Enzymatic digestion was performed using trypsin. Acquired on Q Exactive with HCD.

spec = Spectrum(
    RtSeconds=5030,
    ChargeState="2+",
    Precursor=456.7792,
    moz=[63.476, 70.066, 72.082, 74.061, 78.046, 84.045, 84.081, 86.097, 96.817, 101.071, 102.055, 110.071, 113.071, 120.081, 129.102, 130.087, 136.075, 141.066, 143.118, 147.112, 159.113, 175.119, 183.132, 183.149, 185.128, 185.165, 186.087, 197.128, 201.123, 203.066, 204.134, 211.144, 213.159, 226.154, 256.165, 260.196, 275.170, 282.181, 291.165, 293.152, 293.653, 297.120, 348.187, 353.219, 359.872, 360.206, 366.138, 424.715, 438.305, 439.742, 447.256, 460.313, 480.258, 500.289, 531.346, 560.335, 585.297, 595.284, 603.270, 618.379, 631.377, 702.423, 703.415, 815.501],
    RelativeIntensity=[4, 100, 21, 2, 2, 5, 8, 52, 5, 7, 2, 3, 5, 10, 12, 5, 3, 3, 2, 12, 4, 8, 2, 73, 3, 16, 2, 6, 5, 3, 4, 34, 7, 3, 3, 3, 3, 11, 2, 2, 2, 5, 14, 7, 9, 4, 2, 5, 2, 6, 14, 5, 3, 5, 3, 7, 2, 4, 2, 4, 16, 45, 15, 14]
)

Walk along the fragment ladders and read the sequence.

Neutral mass 911.544 Da (precursor m/z 456.7792, 2+).

y fragments, read from the C-terminus, starting with one water and one proton (19.018):
y1 147.112: +128.094 = K
y3 291.165: +144.053 = possibly G + S
y4 348.187: +57.022 = G
y5 447.256: +99.069 = V
y6 560.335: +113.079 = L/I
y7 631.377: +71.042 = A
y8 702.423: +71.046 = A
y9 815.501: +113.078 = L/I
MH+ - last y ion: 97.05 = P

The b ladder begins at 1.007 (a proton) and is read from the N-terminus:
b2 211.144: +210.137 = possibly L/I + P
b3 282.181: +71.037 = A
b4 353.219: +71.038 = A

Result: PLAALVG[144.053]K, incomplete where a mass is shown. Each L may be isoleucine.

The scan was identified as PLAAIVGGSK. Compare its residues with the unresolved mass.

144.053 Da is GS, whose residues add up to 144.053.
Peptide mass: 911.544 Da (calculated).

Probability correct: 99%
Assigned peaks: 147.112 -> y1 | 291.165 -> y3 | 348.187 -> y4 | 447.256 -> y5 | 560.335 -> y6 | 631.377 -> y7 | 702.423 -> y8 | 815.501 -> y9 | 211.144 -> b2 | 282.181 -> b3 | 353.219 -> b4 | 129.102 -> y1-H2O | 130.087 -> y1-NH3 | 183.149 -> a2 | 185.128 -> int LA | 185.165 -> int IV-CO | 213.159 -> int IV | 256.165 -> int LAA | 70.066 -> imm P | 72.082 -> imm V | 84.081 -> imm K-NH3 | 86.097 -> imm L/I